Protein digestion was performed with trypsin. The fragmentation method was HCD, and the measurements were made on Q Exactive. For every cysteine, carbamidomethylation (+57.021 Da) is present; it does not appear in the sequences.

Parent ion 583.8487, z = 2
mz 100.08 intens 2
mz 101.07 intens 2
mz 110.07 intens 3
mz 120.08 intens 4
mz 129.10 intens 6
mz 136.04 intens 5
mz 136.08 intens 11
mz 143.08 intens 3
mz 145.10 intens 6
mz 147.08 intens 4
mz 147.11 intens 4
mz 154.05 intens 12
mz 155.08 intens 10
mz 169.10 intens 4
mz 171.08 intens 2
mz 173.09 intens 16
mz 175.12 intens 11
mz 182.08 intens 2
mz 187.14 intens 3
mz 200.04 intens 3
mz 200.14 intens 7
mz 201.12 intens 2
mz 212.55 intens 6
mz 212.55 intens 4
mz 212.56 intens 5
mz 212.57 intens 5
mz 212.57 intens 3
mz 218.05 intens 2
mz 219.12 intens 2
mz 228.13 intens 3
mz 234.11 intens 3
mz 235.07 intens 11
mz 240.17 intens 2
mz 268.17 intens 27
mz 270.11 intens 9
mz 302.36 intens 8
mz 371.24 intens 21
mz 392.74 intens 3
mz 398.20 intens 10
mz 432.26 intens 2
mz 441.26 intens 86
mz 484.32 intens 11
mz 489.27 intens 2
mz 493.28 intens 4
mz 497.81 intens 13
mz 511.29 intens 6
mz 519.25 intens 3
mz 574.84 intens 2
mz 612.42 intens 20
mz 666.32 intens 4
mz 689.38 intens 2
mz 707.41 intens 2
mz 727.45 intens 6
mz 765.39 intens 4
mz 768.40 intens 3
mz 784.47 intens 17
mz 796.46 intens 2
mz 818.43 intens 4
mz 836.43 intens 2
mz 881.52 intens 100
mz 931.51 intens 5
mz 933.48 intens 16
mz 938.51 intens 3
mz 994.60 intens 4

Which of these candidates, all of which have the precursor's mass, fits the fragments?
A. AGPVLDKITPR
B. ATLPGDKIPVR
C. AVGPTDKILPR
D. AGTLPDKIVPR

Answer: B, ATLPGDKIPVR. Compare the matched b and y ions: 1 for A, 13 for B, 3 for C and 6 for D.

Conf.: 99%
Explained peaks: a2+ at 145.10, b2-H2O+ at 155.08, b2+ at 173.09, y1+ at 175.12, b3-H2O+ at 268.17, PGD internal at 270.11, y3+ at 371.24, y7++ at 392.74, PGDK internal at 398.20, y8-H2O++ at 432.26, y8++ at 441.26, y4+ at 484.32, y9++ at 497.81, PGDKI internal at 511.29, prec-H2O++ at 574.84, y5+ at 612.42, y6+ at 727.45, y7+ at 784.47, b8+ at 796.46, y8+ at 881.52, y9+ at 994.60